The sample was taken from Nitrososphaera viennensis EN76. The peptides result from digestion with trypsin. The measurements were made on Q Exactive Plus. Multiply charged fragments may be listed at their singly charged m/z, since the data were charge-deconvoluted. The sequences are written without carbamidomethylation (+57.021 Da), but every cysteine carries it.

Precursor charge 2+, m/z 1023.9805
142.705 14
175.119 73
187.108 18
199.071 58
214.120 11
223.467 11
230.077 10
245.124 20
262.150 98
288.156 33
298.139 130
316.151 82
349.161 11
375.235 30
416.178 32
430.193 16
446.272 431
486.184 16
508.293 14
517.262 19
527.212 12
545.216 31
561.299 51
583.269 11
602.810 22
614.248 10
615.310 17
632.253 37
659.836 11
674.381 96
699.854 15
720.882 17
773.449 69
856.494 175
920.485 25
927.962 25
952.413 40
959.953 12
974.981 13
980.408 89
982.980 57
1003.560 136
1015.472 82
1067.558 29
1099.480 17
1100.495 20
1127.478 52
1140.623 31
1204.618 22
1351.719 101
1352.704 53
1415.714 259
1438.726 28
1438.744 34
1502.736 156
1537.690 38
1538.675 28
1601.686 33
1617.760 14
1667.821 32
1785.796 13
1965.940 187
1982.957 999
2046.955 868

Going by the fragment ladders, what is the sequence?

The neutral mass calculated from the precursor m/z 1023.9805 and charge 2+ is 2045.946 Da.

Beginning at water plus a proton (19.018), read the y ions from the C-terminus:
y1 175.119: +156.101 = R
y2 262.150: +87.031 = S
y3 375.235: +113.085 = L/I
y4 446.272: +71.037 = A
y5 561.299: +115.027 = D
y6 674.381: +113.082 = L/I
y7 773.449: +99.068 = V
y8 920.485: +147.036 = M(+15.99)
y9 1067.558: +147.073 = F
y10 1204.618: +137.060 = H
y12 1415.714: +211.096 = a gap that fits N + P (order open)
y13 1502.736: +87.022 = S
y14 1617.760: +115.024 = D
Spacing between the final y ion and MH+: 429.19 = an open gap

Take a proton (1.007) as the start and read the b series from the N-terminus:
b(n) 316.151: +315.144 = an open gap
b(n) 430.193: +114.042 = N
b(n) 545.216: +115.023 = D
b(n) 632.253: +87.037 = S
b(n) 980.408: +348.155 = an open gap
b(n) 1127.478: +147.070 = F
b(n) 1601.686: +474.208 = an open gap
b(n) 1785.796: +184.110 = a gap that fits A + L/I (order open)
Step from the final b ion to the whole peptide (MH+ - H2O): 243.15 = a gap that fits R + S (order open)

These steps get as far as [315.144]NDS[211.096]HFM[Oxidation]VLDALSR, leaving the gaps open. Leu and Ile weigh the same, so both are written L.

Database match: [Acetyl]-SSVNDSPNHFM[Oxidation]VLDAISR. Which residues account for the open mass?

[Acetyl]-SSV weighs 315.143, for the gap of 315.144.
PN weighs 211.096, for the gap of 211.096.
Its calculated mass is 2045.948 Da, and the precursor gives 2045.946.

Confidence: confident, 99%
Ions assigned: y1 = 175.119, y2 = 262.150, y3 = 375.235, y4 = 446.272, y5 = 561.299, y6 = 674.381, y7 = 773.449, y8 = 920.485, y9 = 1067.558, y10 = 1204.618, y10++ = 602.810, y11++ = 659.836, y12 = 1415.714, y13 = 1502.736, y14 = 1617.760, b3 = 316.151, b4 = 430.193, b5 = 545.216, b6 = 632.253, b9 = 980.408, b10 = 1127.478, b14 = 1601.686, b16 = 1785.796, y2-NH3 = 245.124, y8-CH4SO = 856.494, y9-CH4SO = 1003.560, y12-CH4SO = 1351.719, y12-NH3++ = 699.854, y13-CH4SO = 1438.744, y15-CH4SO = 1667.821, b2-H2O = 199.071, b3-H2O = 298.139, b5-H2O = 527.212, b6-H2O = 614.248, b14-CH4SO = 1537.690, a3 = 288.156, a9 = 952.413, a10 = 1099.480, prec-NH3++ = 1015.472, prec = 2046.955, int. SV = 187.108, int. VN = 214.120, int. ND = 230.077, int. PNH = 349.161, int. SVND = 416.178